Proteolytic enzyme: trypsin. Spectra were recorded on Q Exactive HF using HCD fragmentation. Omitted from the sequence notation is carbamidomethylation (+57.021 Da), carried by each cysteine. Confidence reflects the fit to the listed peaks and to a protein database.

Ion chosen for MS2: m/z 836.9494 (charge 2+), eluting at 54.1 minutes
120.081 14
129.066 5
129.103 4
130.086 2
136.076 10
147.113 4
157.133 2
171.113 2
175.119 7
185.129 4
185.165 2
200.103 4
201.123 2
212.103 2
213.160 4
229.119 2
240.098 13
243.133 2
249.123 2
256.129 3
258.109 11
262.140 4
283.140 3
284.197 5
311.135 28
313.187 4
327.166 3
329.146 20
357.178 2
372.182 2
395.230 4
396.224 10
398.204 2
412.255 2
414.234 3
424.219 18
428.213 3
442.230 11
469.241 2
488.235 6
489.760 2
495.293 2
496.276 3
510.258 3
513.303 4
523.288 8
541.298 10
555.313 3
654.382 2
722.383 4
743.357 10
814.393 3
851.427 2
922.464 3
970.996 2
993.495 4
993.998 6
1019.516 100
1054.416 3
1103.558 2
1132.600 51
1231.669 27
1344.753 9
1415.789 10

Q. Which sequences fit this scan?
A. {"EQALVLPAEAYLAER": 0.99}

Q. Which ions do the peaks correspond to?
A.
136.076 → immonium Y
157.133 → int(AL-CO)
175.119 → y1
185.129 → int(AL)
185.165 → int(LV-CO)
200.103 → int(QA)
213.160 → int(LV)
240.098 → b2-H2O
258.109 → b2
284.197 → int(ALV)
311.135 → b3-H2O
313.187 → int(QAL)
329.146 → b3
412.255 → int(QALV)
414.234 → a4
424.219 → b4-H2O
442.230 → b4
510.258 → y9 2+
513.303 → a5
523.288 → b5-H2O
541.298 → b5
654.382 → b6
722.383 → y6
851.427 → y7
922.464 → y8
1019.516 → y9
1132.600 → y10
1231.669 → y11
1344.753 → y12
1415.789 → y13

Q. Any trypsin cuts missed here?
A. Missed cleavages: none.

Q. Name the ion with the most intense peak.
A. For m/z 1019.516, the assignment is y9: the last 9 residues (PAEAYLAER), charge 1+.

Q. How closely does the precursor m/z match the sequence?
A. Taking 836.9489 as the calculated m/z, the error equals +0.6 ppm.

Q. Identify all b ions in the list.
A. b2, b3, b4, b5 and b6.